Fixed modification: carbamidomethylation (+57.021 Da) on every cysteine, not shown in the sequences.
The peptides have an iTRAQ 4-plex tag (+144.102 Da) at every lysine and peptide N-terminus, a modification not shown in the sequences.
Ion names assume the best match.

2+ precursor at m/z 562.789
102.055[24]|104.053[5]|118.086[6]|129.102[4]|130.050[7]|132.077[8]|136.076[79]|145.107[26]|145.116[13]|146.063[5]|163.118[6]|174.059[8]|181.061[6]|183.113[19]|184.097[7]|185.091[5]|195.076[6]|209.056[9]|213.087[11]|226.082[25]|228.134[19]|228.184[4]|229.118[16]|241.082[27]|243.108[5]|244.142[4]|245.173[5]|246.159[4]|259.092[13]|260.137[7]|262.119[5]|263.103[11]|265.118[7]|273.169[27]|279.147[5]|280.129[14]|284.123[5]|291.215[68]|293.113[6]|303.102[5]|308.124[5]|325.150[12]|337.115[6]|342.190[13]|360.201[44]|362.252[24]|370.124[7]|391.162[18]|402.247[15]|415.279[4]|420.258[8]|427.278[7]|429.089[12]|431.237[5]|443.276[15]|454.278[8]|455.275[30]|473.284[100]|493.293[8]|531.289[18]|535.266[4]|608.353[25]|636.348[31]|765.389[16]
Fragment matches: y1 +V = 118.086; b1 +Q = 273.169; b2 +S = 360.201; b3 +L = 473.284; b4 +Y = 636.348; b5 +E = 765.389; y2-H2O = 228.134; y2-NH3 = 229.118; b2-H2O = 342.190; b3-H2O = 455.275; a1 = 245.173; a4 = 608.353; E immonium = 102.055; Y immonium = 136.076
Ranked matches:
#1 QSLYENQV | near certain
PTMs: only the fixed ones
Backbone bonds with an ion: 6 of 7
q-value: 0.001
Residues whose order the peaks leave open: N6-Q7

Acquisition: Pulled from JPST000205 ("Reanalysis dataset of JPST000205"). This one is from Homo sapiens. The sample: strain: HCT116; material: cells; health: colorectal cancer; itraq mix: metastatic clone (116, 117) vs non-metastatic parent clone (114, 115). The proteins had been digested by trypsin. Run on LTQ Orbitrap Velos.